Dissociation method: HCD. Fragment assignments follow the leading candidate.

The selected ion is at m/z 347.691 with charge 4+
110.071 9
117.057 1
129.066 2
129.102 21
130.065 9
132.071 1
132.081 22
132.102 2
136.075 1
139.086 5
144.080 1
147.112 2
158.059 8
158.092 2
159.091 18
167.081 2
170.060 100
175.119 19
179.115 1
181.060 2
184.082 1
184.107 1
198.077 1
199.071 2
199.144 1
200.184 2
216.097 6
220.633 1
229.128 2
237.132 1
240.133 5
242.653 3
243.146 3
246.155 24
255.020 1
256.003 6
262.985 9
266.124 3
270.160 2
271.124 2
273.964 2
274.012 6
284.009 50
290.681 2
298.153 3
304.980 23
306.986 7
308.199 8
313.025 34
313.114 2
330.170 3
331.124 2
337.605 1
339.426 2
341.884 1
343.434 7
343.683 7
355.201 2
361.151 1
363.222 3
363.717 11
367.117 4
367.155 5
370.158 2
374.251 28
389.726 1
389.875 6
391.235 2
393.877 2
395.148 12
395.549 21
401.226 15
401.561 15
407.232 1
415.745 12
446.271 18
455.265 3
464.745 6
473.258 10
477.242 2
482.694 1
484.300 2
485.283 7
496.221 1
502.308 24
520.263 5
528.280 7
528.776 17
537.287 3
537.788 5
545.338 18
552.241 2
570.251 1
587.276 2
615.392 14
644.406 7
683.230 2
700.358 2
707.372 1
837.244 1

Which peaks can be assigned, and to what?
158.092	b2++
159.091	imm W
175.119	y1
179.115	y3-NH3++
229.128	y2-NH3
237.132	y8++++
243.146	y4-NH3++
246.155	y2
271.124	b4-NH3++
298.153	b2-NH3
308.199	y5++
313.114	internal QDS-H2O
331.124	internal QDS
343.434	parent-NH3++++
343.683	parent-NH3++++ isotope
363.717	y6-NH3++
374.251	y3
401.226	y10+++
401.561	y10+++ isotope
407.232	y7-NH3++
415.745	y7++
464.745	y8-NH3++
473.258	y8++
484.300	y4-H2O
485.283	y4-NH3
502.308	y4
528.280	y9-H2O++
528.776	y9-NH3++
537.287	y9++
615.392	y5

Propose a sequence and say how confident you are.
WKQDSQLQKAR
Match confidence: 0.99